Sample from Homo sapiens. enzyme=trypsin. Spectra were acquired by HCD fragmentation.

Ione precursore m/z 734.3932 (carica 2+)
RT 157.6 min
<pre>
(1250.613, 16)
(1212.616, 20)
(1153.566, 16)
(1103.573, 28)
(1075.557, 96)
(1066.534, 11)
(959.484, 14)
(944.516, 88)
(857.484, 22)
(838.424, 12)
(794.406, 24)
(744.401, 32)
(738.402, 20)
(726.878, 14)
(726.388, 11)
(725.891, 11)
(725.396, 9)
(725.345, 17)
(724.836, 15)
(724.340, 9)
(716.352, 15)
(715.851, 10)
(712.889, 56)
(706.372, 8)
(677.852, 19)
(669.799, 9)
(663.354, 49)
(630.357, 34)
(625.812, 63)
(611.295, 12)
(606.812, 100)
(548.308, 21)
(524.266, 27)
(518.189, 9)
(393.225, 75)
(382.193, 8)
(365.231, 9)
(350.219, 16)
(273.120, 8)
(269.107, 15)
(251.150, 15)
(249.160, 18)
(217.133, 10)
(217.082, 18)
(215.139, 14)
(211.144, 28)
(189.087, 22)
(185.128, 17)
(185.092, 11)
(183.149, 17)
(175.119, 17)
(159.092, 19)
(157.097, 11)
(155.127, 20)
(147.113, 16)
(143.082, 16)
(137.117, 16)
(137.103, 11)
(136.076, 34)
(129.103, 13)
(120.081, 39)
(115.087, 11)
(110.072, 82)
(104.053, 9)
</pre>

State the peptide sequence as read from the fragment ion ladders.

Precursor (2+) at m/z 734.3932: neutral mass 1466.772 Da.

Beginning at water plus a proton (19.018), read the y ions from the C-terminus:
y1 175.119: +156.101 = R
y 630.357: +455.238 = unidentified residues
y 744.401: +114.044 = N
y 857.484: +113.083 = L/I
y 944.516: +87.032 = S
y 1075.557: +131.041 = M
y 1212.616: +137.059 = H
The whole peptide (MH+) lies 255.16 above the last y ion, matching a gap, perhaps R + V

Beginning at a proton (1.007), read the b ions from the N-terminus:
b 143.082: +142.075 = a gap consistent with A + A
b 393.225: +250.143 = a gap, perhaps H + L/I
b 524.266: +131.041 = M
b 611.295: +87.029 = S
b 838.424: +227.129 = a gap, perhaps A + R, or L/I + N, or Q + V

Given the precursor mass, the b ion at 143.082 and the y ion at 1212.616 break bonds that are 113.09 apart: L/I

Partial sequence: [142.075]LHMSLN[455.238]R. Each L may be isoleucine.

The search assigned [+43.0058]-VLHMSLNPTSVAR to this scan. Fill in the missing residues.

142.075 Da is [+43.0058]-V, whose residues add up to 142.074.
455.238 Da is PTSVA, whose residues add up to 455.238.
Its calculated mass is 1466.766 Da, and the precursor gives 1466.772.

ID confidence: firm
Peak labels:
m/z 104.053: immonium M
m/z 110.072: immonium H
m/z 115.087: a1
m/z 143.082: b1
m/z 175.119: y1
m/z 189.087: int(TS)
m/z 251.150: int(LH)
m/z 269.107: int(HM)
m/z 365.231: a3
m/z 382.193: int(LHM)
m/z 393.225: b3
m/z 524.266: b4
m/z 606.812: y11^2
m/z 611.295: b5
m/z 630.357: y6
m/z 663.354: y12^2
m/z 706.372: b6-18
m/z 726.388: y7-18
m/z 744.401: y7
m/z 838.424: b7
m/z 857.484: y8
m/z 944.516: y9
m/z 1075.557: y10
m/z 1212.616: y11